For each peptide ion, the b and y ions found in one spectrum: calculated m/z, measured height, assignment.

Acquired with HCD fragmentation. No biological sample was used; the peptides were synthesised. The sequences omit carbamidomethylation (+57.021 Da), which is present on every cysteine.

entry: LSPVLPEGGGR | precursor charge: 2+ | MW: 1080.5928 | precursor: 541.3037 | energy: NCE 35
m/z (Th)	Height %	Ion
881.48	16.8	y9
784.43	9.7	y8
685.36	36.0	y7
572.28	100.0	y6
510.33	2.3	b5
484.76	1.6	y10²⁺
475.23	4.0	y5
441.25	25.0	y9²⁺
397.24	7.9	b4
346.18	8.3	y4
343.19	10.3	y7²⁺
298.18	2.5	b3
286.64	9.4	y6²⁺
238.12	1.4	y5²⁺
201.12	16.4	b2
175.12	15.0	y1

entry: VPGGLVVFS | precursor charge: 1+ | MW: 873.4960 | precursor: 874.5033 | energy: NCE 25
m/z (Th)	Height %	Ion
775.43	16.7	y8
769.46	39.8	b8
678.38	2.0	y7
622.39	89.3	b7
621.36	0.5	y6
564.34	0.7	y5
523.32	100.0	b6
451.26	1.0	y4
424.26	54.0	b5
352.19	1.4	y3
311.17	1.9	b4
254.15	0.4	b3
253.12	1.9	y2
197.13	1.8	b2

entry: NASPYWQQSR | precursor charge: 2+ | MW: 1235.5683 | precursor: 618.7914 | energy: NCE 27
m/z (Th)	Height %	Ion
1122.53	0.4	y9
1051.50	25.7	y8
964.46	100.0	y7
867.41	13.3	y6
719.31	0.5	b6
704.35	26.0	y5
533.24	0.7	b5
526.25	27.4	y8²⁺
518.27	12.9	y4
482.74	55.7	y7²⁺
434.21	2.9	y6²⁺
390.21	5.4	y3
370.17	0.3	b4
352.68	0.9	y5²⁺
273.12	14.0	b3
262.15	3.9	y2
186.09	47.1	b2
175.12	1.8	y1